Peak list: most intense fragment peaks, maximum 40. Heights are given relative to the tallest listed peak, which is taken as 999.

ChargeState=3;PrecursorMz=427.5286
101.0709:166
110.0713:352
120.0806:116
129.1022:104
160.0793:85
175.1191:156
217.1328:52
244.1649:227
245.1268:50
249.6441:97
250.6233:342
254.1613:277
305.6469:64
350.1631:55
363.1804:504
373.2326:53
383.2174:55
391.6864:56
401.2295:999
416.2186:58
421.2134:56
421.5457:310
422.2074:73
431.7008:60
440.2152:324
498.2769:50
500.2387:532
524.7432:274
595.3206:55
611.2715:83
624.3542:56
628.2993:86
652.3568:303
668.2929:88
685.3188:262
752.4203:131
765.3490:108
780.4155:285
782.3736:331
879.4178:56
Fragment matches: 120.08 is imm. F, 175.12 is y1, 350.16 is y9^3, 524.74 is y9^2
Best candidate: MTPERDGGFDR
Match probability: 0.60
Precursor neutral mass: 1279.564 Da
Likely interfering peptide: RPFPPGQHGMR (3+), giving 254.16 is b2, 363.18 is y3, 401.23 is b3, 500.24 is y4, 628.30 is y5, 652.36 is b6, 685.32 is y6, 780.42 is b7, 782.37 is y7

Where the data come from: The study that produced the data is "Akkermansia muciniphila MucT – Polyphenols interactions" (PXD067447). The sample derives from Akkermansia muciniphila ATCC BAA-835. Conditions of this sample: strain: MucT (ATCC BAA-835); material: cells; medium: basal medium; treatment: vehicle control; time: 21 h. Enzymatic digestion was performed using trypsin. The fragmentation method was HCD, and the measurements were made on Orbitrap Exploris 480.